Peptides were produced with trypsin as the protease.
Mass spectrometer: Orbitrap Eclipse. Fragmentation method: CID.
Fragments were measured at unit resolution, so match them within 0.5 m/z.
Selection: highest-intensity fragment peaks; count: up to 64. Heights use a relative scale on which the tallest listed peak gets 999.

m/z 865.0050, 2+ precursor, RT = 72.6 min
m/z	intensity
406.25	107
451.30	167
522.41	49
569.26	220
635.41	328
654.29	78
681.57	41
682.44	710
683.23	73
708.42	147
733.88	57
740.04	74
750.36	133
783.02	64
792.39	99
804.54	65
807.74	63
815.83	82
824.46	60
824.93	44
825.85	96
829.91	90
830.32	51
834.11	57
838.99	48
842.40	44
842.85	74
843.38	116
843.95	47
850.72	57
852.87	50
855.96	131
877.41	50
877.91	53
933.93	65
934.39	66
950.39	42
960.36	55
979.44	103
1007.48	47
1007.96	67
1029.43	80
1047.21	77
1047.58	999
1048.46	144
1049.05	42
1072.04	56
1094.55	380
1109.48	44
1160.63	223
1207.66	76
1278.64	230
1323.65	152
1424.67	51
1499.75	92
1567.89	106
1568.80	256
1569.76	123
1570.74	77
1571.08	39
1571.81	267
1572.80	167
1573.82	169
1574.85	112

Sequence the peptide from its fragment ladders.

The precursor at m/z 865.0050, charge 2+, has a neutral mass of 1727.995 Da.

Here is the y series, read from the C-terminus and starting from water plus a proton (19.018):
y1 451.30: +432.28 = K(+304.21)
y2 522.41: +71.11 = A
y3 635.41: +113.00 = L/I
y4 750.36: +114.95 = D
y6 950.39: +200.03 = a gap, perhaps A + E, or L/I + S, or T + V
y7 1047.58: +97.19 = P
y8 1160.63: +113.05 = L/I
y9 1323.65: +163.02 = Y
Step from the last y ion to MH+: 405.35 = T with the terminal +304.21

Take a proton (1.007) as the start and read the b series from the N-terminus:
b1 406.25: +405.24 = T with the terminal +304.21
b2 569.26: +163.01 = Y
b3 682.44: +113.18 = L/I
b(n) 979.44: +297.00 = a gap, perhaps C(+57.02) + H
b(n) 1094.55: +115.11 = D
b(n) 1207.66: +113.11 = L/I
b(n) 1278.64: +70.98 = A
Last b ion to whole peptide (MH+, less water): 432.35 = K(+304.21)

Combined: [+304.2071]-TYLP[200.03 Da]DLAK[+304.2071]. These steps give only the mass of each gap. L stands for leucine or isoleucine, which have the same mass.

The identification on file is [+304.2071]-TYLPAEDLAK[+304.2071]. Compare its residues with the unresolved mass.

AE weighs 200.080, for the gap of 200.03.
The whole peptide comes to 1727.995 Da, against 1727.995 measured.

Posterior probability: 99%
Peaks accounted for:
ion	m/z
b1	406.25
y1	451.30
y2	522.41
b2	569.26
y3	635.41
a3	654.29
b3	682.44
y4	750.36
prec-H2O++	855.96
y6	950.39
b6	979.44
y7	1047.58
y7 13C	1048.46
b7	1094.55
y8	1160.63
b8	1207.66
b9	1278.64
y9	1323.65